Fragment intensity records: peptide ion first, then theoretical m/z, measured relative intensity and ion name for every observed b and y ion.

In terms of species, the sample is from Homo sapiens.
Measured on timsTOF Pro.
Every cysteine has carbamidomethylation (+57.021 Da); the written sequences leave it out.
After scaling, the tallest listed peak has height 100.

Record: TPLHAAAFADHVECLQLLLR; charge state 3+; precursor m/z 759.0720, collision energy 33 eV
288.203  85 [y2]
449.251  47 [b4]
520.288  77 [b5]
566.780  42 [b11^2]
616.315  62 [b12^2]
662.362  58 [b7]
755.514  55 [y6]
817.393  100 [b15^2]
878.464  88 [y15^2]
913.983  89 [y16^2]
915.544  73 [y7]
995.495  16 [b10]
1044.587  63 [y8]
1280.714  92 [y10]

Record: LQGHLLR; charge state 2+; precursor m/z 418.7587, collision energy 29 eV
288.203  31 [y2]
299.171  42 [b3]
401.287  52 [y3]
538.346  12 [y4]
595.367  100 [y5]
723.426  53 [y6]

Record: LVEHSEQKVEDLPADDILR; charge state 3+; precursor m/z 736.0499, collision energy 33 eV
400.219  72 [y7^2]
578.796  92 [y10^2]
590.304  88 [b10^2]
647.817  79 [b11^2]
695.336  9 [b6]
702.378  32 [y6]
704.359  93 [b12^2]
756.407  64 [y13^2]
788.404  86 [b14^2]
799.431  100 [y7]
823.394  57 [b7]
912.515  31 [y8]
997.495  24 [y17^2]
1050.558  7 [b9]
1156.584  26 [y10]
1407.711  31 [b12]

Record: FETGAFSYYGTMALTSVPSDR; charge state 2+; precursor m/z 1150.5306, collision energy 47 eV
377.178  100 [y3]
474.231  73 [y4]
573.299  32 [y5]
653.293  79 [b6]
660.331  73 [y6]
740.325  85 [b7]
761.379  61 [y7]
874.463  57 [y8]
903.388  50 [b8]
945.500  47 [y9]
1066.452  46 [b9]
1076.541  20 [y10]
1177.588  49 [y11]
1234.610  30 [y12]
1397.673  26 [y13]
1539.682  33 [b14]

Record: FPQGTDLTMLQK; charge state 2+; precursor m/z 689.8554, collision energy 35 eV
430.208  71 [b4]
531.256  100 [b5]
620.344  42 [y5]
949.502  41 [y8]
1006.524  53 [y9]
1134.582  77 [y10]

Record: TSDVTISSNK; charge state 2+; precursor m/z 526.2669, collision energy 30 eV
435.220  100 [y4]
504.230  58 [b5]
617.314  60 [b6]
649.352  42 [y6]
748.420  71 [y7]
863.447  39 [y8]
950.479  30 [y9]

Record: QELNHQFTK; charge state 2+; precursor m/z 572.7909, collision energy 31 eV
248.160  100 [y2]
523.287  53 [y4]
622.294  72 [b5]
660.346  85 [y5]
774.389  37 [y6]
887.473  76 [y7]
897.421  63 [b7]
998.469  88 [b8]
1016.516  35 [y8]

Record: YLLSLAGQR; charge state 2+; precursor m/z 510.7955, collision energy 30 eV
277.155  43 [b2]
360.199  49 [y3]
431.236  100 [y4]
544.320  57 [y5]
631.352  42 [y6]
744.436  68 [y7]
857.520  62 [y8]

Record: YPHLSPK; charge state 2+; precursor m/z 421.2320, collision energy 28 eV
244.166  96 [y2]
331.198  68 [y3]
398.182  69 [b3]
444.282  92 [y4]
511.266  53 [b4]
581.341  100 [y5]
598.298  78 [b5]
678.393  66 [y6]
695.351  41 [b6]

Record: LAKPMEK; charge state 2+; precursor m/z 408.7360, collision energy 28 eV
276.155  60 [y2]
407.196  28 [y3]
410.276  40 [b4]
504.249  100 [y4]
632.344  67 [y5]
670.359  33 [b6]
703.381  51 [y6]

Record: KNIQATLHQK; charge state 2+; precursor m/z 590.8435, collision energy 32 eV
626.362  31 [y5]
656.373  83 [b6]
697.399  100 [y6]
825.458  55 [y7]
906.516  97 [b8]
938.542  91 [y8]
1052.585  48 [y9]

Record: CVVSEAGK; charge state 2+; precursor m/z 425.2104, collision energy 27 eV
260.106  35 [b2]
275.171  36 [y3]
404.214  33 [y4]
491.246  21 [y5]
590.314  100 [y6]
646.286  39 [b6]
689.383  61 [y7]
703.308  28 [b7]

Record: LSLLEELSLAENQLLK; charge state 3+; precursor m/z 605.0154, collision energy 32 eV
556.334  70 [b5]
615.382  48 [y5]
685.377  100 [b6]
744.425  77 [y6]
815.462  100 [y7]
885.493  23 [b8]
928.546  53 [y8]
1015.578  35 [y9]
1128.662  57 [y10]
1257.705  71 [y11]